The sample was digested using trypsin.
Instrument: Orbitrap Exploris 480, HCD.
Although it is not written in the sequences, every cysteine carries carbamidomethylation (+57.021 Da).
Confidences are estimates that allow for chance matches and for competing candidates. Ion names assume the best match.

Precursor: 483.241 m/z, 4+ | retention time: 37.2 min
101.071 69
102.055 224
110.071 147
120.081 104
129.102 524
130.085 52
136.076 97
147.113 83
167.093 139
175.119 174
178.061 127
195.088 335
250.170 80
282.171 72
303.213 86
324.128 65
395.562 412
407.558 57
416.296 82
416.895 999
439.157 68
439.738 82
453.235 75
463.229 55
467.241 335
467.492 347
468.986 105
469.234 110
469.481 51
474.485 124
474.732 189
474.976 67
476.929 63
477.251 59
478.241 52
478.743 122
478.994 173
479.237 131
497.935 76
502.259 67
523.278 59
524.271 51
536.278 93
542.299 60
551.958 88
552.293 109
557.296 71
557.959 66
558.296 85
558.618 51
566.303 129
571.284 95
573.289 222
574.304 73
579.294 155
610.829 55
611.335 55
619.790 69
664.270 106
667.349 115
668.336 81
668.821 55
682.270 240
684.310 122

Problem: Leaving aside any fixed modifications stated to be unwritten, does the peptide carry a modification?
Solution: Modified: yes (oxidation on M13).

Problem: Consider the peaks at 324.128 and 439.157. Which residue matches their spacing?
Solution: The spacing comes out at 115.029. That corresponds to aspartate (D), residue mass 115.027.

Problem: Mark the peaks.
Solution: 175.119 y1; 303.213 y2; 416.296 y3; 282.171 y4(2+); 416.895 y10(3+); 497.935 y12(3+); 536.278 y13(3+); 579.294 y14(3+); 468.986 y15(4+); 195.088 b2; 324.128 b3; 439.157 b4; 682.270 b6; 619.790 b11(2+); 684.310 b12(2+); 250.170 y4-CH4SO(2+); 502.259 y8-H2O(2+); 664.270 b6-H2O; 167.093 a2; 467.241 p-CH4SO(4+); 478.743 p-H2O(4+); 102.055 E immonium; 110.071 H immonium; 467.492 p-CH4SO(4+) M+1; 469.234 y15(4+) M+1; 469.481 y15(4+) M+2; 478.994 p-H2O(4+) M+1

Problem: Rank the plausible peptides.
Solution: GHEDKDARDTLEM[+15.9949]IKR
Conf.: confident